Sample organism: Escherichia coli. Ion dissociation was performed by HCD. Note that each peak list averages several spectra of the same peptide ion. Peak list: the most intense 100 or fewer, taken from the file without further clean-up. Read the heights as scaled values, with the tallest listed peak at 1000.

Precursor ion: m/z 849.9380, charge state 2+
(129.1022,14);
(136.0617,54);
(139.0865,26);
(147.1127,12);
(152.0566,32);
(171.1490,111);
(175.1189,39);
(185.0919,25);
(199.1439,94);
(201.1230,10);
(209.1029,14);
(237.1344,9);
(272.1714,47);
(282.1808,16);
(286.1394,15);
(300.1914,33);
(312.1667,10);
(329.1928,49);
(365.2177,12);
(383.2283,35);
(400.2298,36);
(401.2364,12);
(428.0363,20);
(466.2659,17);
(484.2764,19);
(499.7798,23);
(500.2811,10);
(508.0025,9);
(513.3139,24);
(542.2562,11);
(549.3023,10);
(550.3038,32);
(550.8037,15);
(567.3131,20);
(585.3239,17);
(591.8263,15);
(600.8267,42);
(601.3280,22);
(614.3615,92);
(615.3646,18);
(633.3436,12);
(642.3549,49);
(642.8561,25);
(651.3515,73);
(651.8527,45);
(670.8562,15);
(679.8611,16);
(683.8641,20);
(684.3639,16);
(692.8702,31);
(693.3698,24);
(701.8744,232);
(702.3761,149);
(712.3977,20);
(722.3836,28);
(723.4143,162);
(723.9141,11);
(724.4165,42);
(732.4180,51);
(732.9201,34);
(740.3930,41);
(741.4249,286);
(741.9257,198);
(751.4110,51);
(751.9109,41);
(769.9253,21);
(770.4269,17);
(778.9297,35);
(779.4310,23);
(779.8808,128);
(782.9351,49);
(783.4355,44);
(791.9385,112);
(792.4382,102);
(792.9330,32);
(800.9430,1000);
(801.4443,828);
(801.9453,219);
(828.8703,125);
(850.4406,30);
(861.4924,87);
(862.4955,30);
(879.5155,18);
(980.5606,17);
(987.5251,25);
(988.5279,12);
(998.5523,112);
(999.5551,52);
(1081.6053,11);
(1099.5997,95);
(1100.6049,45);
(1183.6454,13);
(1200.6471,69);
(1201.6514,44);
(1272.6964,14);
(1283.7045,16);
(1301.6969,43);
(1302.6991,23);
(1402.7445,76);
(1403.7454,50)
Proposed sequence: H(ph)VVTTTTHKTLAGPR (almost certain)
Modified residues: phosphorylation on H1 | Elemental formula: C70H120N23O24P | Share of listed intensity explained: 52% | Backbone bonds with an ion: 12 of 14 | From protein: Serine hydroxymethyltransferase (glyA, P0A825) | Residues the ladder does not order: H8-K9
Peak identities: p-H3PO4^2 at 800.94 | p-H3PO4^2 isotope at 801.44 | y_14^2 at 741.42 | p-H3PO4^2 2nd isotope at 801.95 | y_14^2 isotope at 741.93 | int. VV-CO at 171.15 | int. VV at 199.14 | y_6 at 614.36 | y_14-H2O^2 at 732.42 | y_3 at 329.19 | y_12^2 at 642.35 | y_2 at 272.17 | y_1 at 175.12 | y_4 at 400.23 | y_14-H2O^2 isotope at 732.92 | int. VVT at 300.19 | y_12^2 isotope at 642.86 | y_5 at 513.31 | y_8 at 879.52 | y_6 isotope at 615.36 | y_9 at 980.56 | y_12 at 1283.70 | int. VVT-H2O at 282.18 | y_11^2 at 591.83 | int. VVTT at 401.24 | y_10 at 1081.61 | int. VT at 201.12 | y_3-NH3 at 312.17